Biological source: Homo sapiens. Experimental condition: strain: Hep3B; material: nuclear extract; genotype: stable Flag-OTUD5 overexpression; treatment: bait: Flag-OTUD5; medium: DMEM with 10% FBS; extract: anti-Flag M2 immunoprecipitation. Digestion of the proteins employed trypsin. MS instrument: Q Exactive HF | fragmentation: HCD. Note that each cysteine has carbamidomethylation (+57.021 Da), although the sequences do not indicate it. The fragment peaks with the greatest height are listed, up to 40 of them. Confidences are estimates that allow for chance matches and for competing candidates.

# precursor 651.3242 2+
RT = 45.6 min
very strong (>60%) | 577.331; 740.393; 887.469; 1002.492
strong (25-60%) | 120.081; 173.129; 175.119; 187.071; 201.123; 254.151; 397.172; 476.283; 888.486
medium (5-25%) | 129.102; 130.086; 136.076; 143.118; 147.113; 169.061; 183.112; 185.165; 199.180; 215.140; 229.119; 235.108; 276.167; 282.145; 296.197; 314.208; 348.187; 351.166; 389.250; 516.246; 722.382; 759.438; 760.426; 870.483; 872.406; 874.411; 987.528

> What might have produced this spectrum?
EGIDFYTSITR (0.99)

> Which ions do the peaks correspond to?
175.119 y1
276.167 y2
389.250 y3
476.283 y4
577.331 y5
740.393 y6
887.469 y7
1002.492 y8
187.071 b2
722.382 y6-H2O
169.061 b2-H2O
282.145 b3-H2O
397.172 b4-H2O
173.129 int. SI-CO
183.112 int. SI-H2O
201.123 int. SI
215.140 int. IT
229.119 int. ID
120.081 F immonium
136.076 Y immonium